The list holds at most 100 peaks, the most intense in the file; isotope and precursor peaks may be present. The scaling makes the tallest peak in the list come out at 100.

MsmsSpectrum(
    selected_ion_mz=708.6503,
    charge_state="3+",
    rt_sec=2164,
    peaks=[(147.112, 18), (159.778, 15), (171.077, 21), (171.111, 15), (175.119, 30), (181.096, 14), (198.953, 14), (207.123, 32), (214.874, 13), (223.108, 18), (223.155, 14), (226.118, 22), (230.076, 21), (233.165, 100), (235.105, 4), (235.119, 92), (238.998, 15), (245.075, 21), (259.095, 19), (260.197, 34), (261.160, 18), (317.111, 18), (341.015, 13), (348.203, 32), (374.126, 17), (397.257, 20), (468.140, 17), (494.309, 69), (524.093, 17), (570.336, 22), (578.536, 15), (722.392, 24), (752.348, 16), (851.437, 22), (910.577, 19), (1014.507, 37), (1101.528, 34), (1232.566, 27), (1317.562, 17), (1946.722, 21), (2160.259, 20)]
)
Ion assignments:
147.11: y1
260.20: y2
397.26: y3
494.31: y4
722.39: y6
851.44: y7
1014.51: y8
1101.53: y9
1232.57: y10
261.16: b2
233.17: a2
317.11: int(SND)
348.20: int(PHI)
Proposed peptide: FLGSNDEEMSYENNPHIK (prob. 99%)
Modified residues: none
Calculated monoisotopic mass: 2122.9266 Da
Error: +1.2 ppm
Matched intensity: 44%
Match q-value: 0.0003
Measured neutral mass: 2122.929 Da

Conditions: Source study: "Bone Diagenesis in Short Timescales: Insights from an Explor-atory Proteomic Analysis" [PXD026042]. Organism of origin: Rattus rattus. Sample details: material: limb bone; extract: acid-insoluble guanidine hydrochloride extract. Digestion enzyme: trypsin. Acquisition was done on Q Exactive HF.